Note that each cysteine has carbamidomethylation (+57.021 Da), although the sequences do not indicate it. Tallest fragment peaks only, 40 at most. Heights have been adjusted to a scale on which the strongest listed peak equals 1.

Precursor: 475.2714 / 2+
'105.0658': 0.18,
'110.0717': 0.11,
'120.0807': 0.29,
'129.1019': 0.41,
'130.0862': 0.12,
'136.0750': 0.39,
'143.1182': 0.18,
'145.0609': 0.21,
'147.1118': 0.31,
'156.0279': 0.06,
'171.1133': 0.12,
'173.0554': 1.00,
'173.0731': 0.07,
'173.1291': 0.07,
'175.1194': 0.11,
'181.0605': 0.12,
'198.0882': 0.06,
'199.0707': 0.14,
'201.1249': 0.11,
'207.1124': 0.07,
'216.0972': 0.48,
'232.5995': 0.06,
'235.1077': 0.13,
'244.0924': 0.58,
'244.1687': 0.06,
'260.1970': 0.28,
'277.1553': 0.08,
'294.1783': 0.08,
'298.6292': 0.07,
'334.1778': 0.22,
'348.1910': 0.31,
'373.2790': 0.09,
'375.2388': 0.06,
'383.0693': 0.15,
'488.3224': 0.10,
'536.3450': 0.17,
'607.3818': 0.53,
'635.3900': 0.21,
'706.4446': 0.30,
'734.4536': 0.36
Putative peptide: DGAVAYLLK
Confidence: 0.99
Competing matches: none
Modifications: none
Calculated monoisotopic mass: 948.5280 Da
Precursor mass error: +0.2 ppm
Bonds covered: 7 of 8
Observed mass: 948.528 Da
Peak identities: {"147.1118": "y1", "260.1970": "y2", "373.2790": "y3", "536.3450": "y4", "607.3818": "y5", "706.4446": "y6", "173.0554": "b2", "244.0924": "b3", "129.1019": "y1-H2O", "130.0862": "y1-NH3", "145.0609": "a2", "216.0972": "a3", "143.1182": "int AV-CO", "171.1133": "int AV", "207.1124": "int AY-CO", "235.1077": "int AY", "277.1553": "int YL", "334.1778": "int VAY", "348.1910": "int AYL", "136.0750": "immonium Y"}

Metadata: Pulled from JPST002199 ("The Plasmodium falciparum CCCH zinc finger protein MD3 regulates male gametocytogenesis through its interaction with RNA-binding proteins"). Experimental condition: organism: Plasmodium falciparum. Enzymatic digestion was performed using trypsin. MS2 fragmentation method: HCD.